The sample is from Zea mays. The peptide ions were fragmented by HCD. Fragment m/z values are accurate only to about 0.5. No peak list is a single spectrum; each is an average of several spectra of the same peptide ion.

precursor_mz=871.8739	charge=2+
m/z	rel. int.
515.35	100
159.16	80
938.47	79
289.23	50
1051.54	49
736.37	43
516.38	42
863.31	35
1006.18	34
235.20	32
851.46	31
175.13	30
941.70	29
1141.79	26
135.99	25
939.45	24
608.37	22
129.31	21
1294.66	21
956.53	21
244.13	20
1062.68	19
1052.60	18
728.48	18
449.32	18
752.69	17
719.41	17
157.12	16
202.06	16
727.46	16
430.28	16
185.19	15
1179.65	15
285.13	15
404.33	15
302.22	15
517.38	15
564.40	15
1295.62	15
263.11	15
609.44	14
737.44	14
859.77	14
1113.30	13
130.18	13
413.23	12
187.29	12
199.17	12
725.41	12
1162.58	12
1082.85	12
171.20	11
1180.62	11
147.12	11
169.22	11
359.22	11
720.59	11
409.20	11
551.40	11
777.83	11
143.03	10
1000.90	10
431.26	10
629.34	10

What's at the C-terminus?
R (arginine).

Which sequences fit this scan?
DFWDQLSDQGFDNR
Match confidence: near certain

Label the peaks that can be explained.
mz,ion
157.12,y(1)-H2O+
159.16,imm W
175.13,y(1)+
235.20,a(2)+
263.11,b(2)+
289.23,y(2)+
404.33,y(3)+
449.32,b(3)+
551.40,y(4)+
564.40,b(4)+
608.37,y(5)+
719.41,y(6)-NH3+
736.37,y(6)+
737.44,y(6)+ isotope
851.46,y(7)+
863.31,precursor-H2O++
938.47,y(8)+
939.45,y(8)+ isotope
1051.54,y(9)+
1052.60,y(9)+ isotope
1162.58,y(10)-NH3+
1179.65,y(10)+
1180.62,y(10)+ isotope
1294.66,y(11)+
1295.62,y(11)+ isotope